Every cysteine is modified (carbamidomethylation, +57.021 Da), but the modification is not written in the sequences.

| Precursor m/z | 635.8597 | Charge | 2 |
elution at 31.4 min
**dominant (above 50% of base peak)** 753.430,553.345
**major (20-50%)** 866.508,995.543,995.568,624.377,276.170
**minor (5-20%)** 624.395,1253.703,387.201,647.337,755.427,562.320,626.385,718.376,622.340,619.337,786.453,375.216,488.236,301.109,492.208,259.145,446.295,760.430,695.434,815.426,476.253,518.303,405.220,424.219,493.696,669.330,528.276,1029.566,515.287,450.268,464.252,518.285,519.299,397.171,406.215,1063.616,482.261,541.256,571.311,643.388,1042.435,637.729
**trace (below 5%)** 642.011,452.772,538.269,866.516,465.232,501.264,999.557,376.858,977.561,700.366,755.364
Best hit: FKELEAPALPR, probability 0.99
Modified residues: none; Precursor mass error: -2.6 ppm; Explained intensity: 54%; Bond coverage: 8 of 10; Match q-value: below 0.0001; Protein match: Lipoprotein (CCNA_02747, A0A0H3CD03); Observed mass: 1269.705 Da
Ions assigned:
b2-NH3 259.15
b2 276.17
b3-H2O 387.20
b3 405.22
b4-NH3 501.26
b4 518.30
y5 553.35
y10^2 562.32
y6 624.38
b5 647.34
b6-H2O 700.37
b6 718.38
y7 753.43
b7 815.43
y8 866.51
y9 995.54
b9 999.56

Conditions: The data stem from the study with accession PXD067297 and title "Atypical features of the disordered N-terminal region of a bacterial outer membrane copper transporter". Biological source: Caulobacter vibrioides NA1000. Proteolysis: trypsin. Note that the instrument was timsTOF Pro.